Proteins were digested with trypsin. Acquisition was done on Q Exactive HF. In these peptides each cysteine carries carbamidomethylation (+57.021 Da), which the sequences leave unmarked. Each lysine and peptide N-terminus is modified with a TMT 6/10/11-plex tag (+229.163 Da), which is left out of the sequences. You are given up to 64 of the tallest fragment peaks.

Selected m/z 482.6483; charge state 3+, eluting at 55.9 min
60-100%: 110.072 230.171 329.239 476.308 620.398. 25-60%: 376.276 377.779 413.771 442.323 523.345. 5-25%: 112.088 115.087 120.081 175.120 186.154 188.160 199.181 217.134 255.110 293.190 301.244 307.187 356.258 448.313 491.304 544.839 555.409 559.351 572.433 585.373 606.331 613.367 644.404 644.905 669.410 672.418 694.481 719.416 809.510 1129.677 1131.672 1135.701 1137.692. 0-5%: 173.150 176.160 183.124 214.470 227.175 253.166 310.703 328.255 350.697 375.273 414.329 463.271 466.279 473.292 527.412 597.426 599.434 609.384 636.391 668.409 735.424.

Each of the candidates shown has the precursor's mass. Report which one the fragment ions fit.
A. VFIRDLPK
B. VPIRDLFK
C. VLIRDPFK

The answer is C. Matches (b and y ions) = 4 for A, 4 for B and 11 for C.

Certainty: 99%
Ions assigned:
R-NH3 immonium: 112.088
F immonium: 120.081
internal-LI-CO: 199.181
internal-LI: 227.175
tag ion: 230.171
a_1+: 301.244
y_3++: 310.703
b_1+: 329.239
b_4++: 356.258
y_1+: 376.276
b_5++: 413.771
a_2+: 414.329
b_2+: 442.323
y_2+: 523.345
a_3+: 527.412
b_3+: 555.409
y_7++: 559.351
y_3+: 620.398
b_4-NH3+: 694.481
y_4+: 735.424
b_5-NH3+: 809.510